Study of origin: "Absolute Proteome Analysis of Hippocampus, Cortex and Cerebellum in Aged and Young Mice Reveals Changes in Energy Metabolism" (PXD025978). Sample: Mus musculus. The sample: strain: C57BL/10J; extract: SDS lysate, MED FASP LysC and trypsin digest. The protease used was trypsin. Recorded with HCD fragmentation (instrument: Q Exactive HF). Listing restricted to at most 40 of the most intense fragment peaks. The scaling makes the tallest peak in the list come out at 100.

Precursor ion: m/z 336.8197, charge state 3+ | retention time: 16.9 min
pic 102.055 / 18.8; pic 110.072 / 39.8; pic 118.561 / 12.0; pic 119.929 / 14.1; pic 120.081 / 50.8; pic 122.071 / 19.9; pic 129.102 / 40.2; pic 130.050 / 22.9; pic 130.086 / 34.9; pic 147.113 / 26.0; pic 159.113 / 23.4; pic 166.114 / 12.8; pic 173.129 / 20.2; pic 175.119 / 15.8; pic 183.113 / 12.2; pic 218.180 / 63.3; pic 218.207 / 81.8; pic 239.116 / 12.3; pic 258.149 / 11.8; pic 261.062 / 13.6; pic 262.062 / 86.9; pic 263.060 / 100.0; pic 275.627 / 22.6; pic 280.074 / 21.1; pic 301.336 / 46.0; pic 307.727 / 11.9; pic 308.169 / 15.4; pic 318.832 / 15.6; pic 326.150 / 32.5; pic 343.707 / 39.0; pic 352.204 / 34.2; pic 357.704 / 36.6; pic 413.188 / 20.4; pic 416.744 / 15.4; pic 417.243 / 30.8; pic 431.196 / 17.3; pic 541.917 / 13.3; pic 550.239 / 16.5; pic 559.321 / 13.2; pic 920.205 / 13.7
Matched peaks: y1 +K = 147.113; y3 +YC = 413.188; y4 +H = 550.239; y4^2 = 275.627; y5^2 +T = 326.150; y1-H2O = 129.102; y1-NH3 = 130.086; y7-H2O^2 = 431.196; a1 = 102.055; immonium H = 110.072
Suggested sequence: EEVTHYCK
Certainty: 99%
Close rivals: none in contention
Modified residues: none
Elemental formula: C43H65N11O15S
Calculated mass: 1007.4382 Da
Backbone bonds with an ion: 4 of 7
Protein: Tripartite motif-containing protein 46 (Trim46, Q7TNM2)
Species: Mus musculus
Order not shown by the fragments: E1-V3, Y6-C7